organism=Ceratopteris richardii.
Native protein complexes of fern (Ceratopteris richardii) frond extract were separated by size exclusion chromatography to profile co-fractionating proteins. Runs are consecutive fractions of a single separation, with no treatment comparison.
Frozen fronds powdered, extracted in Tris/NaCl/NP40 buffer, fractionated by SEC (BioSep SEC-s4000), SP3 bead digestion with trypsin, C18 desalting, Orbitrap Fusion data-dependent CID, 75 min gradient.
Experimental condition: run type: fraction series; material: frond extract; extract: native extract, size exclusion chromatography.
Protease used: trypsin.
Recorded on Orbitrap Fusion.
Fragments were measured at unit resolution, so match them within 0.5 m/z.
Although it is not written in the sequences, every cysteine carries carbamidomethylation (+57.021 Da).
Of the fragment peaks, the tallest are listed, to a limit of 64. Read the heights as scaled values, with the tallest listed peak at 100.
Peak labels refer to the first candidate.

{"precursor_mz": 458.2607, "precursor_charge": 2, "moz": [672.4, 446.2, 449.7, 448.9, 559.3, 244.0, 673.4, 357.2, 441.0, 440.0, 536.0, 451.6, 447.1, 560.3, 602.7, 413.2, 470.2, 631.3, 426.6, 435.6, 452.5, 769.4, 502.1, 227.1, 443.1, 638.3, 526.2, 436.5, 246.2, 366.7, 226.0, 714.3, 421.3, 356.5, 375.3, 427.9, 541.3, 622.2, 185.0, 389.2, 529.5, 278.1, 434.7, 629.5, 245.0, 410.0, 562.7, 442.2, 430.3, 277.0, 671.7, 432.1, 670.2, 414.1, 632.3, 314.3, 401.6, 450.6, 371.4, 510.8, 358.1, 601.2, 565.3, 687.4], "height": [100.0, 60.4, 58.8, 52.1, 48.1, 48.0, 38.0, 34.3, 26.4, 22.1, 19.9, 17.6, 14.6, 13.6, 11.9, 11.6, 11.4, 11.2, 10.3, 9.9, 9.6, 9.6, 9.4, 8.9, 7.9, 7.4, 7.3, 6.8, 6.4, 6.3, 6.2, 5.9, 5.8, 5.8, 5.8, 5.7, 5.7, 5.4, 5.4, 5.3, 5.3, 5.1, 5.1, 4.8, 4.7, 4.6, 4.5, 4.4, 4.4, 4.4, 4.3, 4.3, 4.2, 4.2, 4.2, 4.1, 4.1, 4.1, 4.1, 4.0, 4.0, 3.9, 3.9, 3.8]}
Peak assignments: 246.2 y2, 375.3 y3, 446.2 y4, 559.3 y5, 672.4 y6, 244.0 b2, 357.2 b3, 470.2 b4, 769.4 b7, 226.0 b2-H2O, 227.1 b2-NH3, 448.9 prec-H2O 2+, 447.1 y4 isotope, 560.3 y5 isotope, 673.4 y6 isotope
Top candidate: DQLIAEVK
ID confidence: 99%
Elemental formula: C40H70N10O14
Precursor error: -0.5 ppm
Intensity explained: 53%
Bond coverage: 6 of 7
Neutral mass: 914.507 Da